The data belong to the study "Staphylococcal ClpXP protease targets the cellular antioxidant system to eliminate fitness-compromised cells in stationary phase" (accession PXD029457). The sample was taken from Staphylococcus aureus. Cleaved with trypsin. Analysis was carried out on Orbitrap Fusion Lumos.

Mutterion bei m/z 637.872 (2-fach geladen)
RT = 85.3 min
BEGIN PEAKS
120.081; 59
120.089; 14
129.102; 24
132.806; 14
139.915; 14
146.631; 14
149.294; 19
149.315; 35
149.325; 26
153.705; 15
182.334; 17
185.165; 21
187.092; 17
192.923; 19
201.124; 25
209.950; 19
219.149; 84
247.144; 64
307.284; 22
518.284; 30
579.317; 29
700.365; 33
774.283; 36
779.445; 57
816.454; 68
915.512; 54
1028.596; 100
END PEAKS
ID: FVIVVQALEEK, probability 90%
Matched intensity: 45%; Backbone bonds with an ion: 3 of 10; Order not fixed by the main ion series: F1-V2, V4-A7, L8-K11
Peaks accounted for: imm F at 120.081 | y1-H2O at 129.102 | a2 at 219.149 | b2 at 247.144 | y4 at 518.284 | y8 at 915.512 | y9 at 1028.596